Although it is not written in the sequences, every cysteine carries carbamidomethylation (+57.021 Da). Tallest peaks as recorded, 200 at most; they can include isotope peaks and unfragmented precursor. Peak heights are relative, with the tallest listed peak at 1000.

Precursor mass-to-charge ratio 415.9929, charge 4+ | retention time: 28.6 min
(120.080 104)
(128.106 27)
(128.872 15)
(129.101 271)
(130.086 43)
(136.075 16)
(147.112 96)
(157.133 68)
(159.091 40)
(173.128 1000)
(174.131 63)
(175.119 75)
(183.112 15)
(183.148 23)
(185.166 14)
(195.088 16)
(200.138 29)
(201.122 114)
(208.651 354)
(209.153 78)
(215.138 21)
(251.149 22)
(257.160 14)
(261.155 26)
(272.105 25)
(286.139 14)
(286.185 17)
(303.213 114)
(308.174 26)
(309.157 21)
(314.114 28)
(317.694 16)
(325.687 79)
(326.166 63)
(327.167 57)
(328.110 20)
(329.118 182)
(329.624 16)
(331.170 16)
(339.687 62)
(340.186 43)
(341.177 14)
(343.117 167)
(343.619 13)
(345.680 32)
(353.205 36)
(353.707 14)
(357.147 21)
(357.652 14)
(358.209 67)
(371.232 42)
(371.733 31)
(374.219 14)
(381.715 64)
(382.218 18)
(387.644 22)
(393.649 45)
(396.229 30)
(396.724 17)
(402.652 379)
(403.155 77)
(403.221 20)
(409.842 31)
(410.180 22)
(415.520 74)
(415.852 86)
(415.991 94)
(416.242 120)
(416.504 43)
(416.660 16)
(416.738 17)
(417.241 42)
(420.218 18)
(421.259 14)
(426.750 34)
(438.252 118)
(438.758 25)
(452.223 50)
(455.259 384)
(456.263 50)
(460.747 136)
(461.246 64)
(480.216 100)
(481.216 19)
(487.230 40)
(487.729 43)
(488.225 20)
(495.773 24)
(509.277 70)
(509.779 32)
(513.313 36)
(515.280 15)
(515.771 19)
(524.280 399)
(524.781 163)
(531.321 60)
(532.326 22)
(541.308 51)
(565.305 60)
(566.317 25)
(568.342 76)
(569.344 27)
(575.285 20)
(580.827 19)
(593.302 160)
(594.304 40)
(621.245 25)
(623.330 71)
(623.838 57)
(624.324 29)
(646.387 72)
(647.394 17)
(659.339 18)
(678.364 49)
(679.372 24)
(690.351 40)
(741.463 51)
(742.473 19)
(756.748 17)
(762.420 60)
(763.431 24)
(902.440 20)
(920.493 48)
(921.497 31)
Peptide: SSRPIHLEPLDLKR, almost certain
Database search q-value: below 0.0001; Protein match: Protein kinase domain-containing protein (CELE_T12G3.2, D3YT30); Location: 693-706
Peak annotations:
  175.119 y1
  200.138 y3-NH3^2+
  208.651 y3^2+
  209.153 y3^2+ isotope
  257.160 y4-H2O^2+
  286.185 y2-NH3
  303.213 y2
  331.170 b3
  339.687 b6^2+
  340.186 internal LEP
  371.232 y6^2+
  371.733 y6^2+ isotope
  374.219 y9^3+
  396.229 b7^2+
  415.991 p^4+
  416.242 p^4+ isotope
  426.750 y7-H2O^2+
  460.747 b8^2+
  461.246 b8^2+ isotope
  509.277 b9^2+
  509.779 b9^2+ isotope
  513.313 y4-H2O
  524.280 b5-NH3
  531.321 y4
  532.326 y4 isotope
  541.308 b5
  623.330 b11^2+
  678.364 b6
  679.372 b6 isotope
  741.463 y6
  742.473 y6 isotope
  920.493 b8
  921.497 b8 isotope

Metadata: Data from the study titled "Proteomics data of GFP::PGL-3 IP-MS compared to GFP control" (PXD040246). Species sampled: Caenorhabditis elegans. Sample conditions: material: embryos; treatment: heat stress (26 °C); extract: GFP-Trap immunoprecipitation. Enzyme used for proteolysis: trypsin. Measured on Orbitrap Exploris 480 (HCD).